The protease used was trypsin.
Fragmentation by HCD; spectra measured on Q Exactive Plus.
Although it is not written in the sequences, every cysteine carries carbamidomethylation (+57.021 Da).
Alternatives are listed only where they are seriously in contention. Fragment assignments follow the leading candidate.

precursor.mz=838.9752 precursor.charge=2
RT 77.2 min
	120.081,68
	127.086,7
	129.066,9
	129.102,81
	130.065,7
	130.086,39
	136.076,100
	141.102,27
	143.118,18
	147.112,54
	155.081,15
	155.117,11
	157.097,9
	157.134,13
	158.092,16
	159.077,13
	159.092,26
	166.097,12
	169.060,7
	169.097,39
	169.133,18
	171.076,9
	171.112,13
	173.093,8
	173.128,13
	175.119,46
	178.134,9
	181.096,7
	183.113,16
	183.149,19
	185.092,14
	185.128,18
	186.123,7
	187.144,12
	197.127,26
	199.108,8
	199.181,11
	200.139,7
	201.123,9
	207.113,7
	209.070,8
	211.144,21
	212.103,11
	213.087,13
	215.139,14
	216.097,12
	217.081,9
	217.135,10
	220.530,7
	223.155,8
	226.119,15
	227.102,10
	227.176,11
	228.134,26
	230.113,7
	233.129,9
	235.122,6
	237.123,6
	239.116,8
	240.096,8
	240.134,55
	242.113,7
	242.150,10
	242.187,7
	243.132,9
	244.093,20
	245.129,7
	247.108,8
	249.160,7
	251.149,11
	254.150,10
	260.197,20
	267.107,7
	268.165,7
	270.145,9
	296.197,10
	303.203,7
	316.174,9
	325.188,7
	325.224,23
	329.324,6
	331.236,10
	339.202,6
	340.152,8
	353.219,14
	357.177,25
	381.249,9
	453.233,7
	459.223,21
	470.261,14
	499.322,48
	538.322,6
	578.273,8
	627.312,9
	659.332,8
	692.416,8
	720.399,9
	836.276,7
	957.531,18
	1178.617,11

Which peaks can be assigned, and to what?
147.112 y1 +K; 260.197 y2 +I; 331.236 y3 +A; 499.322 y5 +PA; 957.531 y9; 228.134 b2 +LN; 357.177 b3 +E; 470.261 b4 +L; 720.399 b6 +LH; 1178.617 b10; 129.102 y1-18; 130.086 y1-17; 242.187 y2-18; 340.152 b3-17; 453.233 b4-17; 200.139 a2; 240.134 int PAA; 353.219 int PAAI; 459.223 int PVFD; 627.312 int PVFDPA; 120.081 Imm-F

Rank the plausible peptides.
LNELLHPVFDPAAIK (98%)